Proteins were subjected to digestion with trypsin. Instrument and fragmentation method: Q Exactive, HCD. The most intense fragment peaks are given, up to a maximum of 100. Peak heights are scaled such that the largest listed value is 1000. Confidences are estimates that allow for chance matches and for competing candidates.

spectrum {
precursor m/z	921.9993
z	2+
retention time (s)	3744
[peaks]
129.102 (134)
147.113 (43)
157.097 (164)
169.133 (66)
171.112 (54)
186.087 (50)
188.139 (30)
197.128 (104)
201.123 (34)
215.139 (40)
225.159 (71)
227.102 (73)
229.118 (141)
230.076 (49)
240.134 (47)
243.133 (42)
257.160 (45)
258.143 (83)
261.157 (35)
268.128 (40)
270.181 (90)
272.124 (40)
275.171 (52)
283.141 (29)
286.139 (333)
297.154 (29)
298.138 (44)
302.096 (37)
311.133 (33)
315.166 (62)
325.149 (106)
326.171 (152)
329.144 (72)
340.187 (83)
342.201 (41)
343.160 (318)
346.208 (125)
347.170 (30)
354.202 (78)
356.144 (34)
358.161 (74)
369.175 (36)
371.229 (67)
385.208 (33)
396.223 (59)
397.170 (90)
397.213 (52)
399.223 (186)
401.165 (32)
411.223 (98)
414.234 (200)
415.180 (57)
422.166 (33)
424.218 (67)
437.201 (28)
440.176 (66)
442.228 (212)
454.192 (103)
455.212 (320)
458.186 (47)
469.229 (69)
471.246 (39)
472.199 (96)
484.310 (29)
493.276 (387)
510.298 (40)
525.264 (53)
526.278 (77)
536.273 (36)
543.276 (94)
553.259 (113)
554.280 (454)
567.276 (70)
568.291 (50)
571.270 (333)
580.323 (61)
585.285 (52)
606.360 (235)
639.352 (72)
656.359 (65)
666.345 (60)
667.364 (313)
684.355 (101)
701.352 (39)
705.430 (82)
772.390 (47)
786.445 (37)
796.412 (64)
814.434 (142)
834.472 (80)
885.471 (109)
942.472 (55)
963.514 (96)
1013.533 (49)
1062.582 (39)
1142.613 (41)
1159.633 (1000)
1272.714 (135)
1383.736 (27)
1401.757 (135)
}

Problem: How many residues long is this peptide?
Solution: The peptide has 17 residues.

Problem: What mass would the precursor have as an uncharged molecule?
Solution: 1841.984 Da [(m/z − 1.00728) × 2].

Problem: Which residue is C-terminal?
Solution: The residue is lysine (K).

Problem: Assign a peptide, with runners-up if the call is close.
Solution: GDLGVEIPVEEVIFAQK (prob. 99%)

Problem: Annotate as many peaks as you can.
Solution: y1-18 = 129.102, y1 = 147.113, internal GV = 157.097, internal PV-28 = 169.133, internal LG = 171.112, internal PV = 197.128, internal DL-28 = 201.123, internal EI-28 = 215.139, internal DL = 229.118, internal EI = 243.133, y2-18 = 257.160, a3 = 258.143, internal IF = 261.157, b3-18 = 268.128, internal LGV = 270.181, y2 = 275.171, b3 = 286.139, a4 = 315.166, b4-18 = 325.149, internal PVE = 326.171, internal EIP = 340.187, internal VEI = 342.201, b4 = 343.160, y3 = 346.208, internal FAQ = 347.170, internal VEE = 358.161, internal DLGV = 385.208, internal LGVE = 399.223, a5 = 414.234, b5-18 = 424.218, b5 = 442.228, internal PVEE = 455.212, internal EEVI = 471.246, y4 = 493.276, a6 = 543.276, b6-18 = 553.259, internal PVEEV = 554.280, b6 = 571.270, y10(2+) = 580.323, y5 = 606.360, a7 = 656.359, b7-18 = 666.345, internal PVEEVI = 667.364, b7 = 684.355, y6 = 705.430, y7 = 834.472, y8 = 963.514, y9 = 1062.582, y10-17 = 1142.613, y10 = 1159.633, y11 = 1272.714, y12 = 1401.757

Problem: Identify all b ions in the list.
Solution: b3, b4, b5, b6 and b7.

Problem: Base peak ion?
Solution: Ion: y10. m/z: 1159.633. Corresponds to the last 10 residues (PVEEVIFAQK), charge 1+.

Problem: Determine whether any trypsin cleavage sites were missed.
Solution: There are none.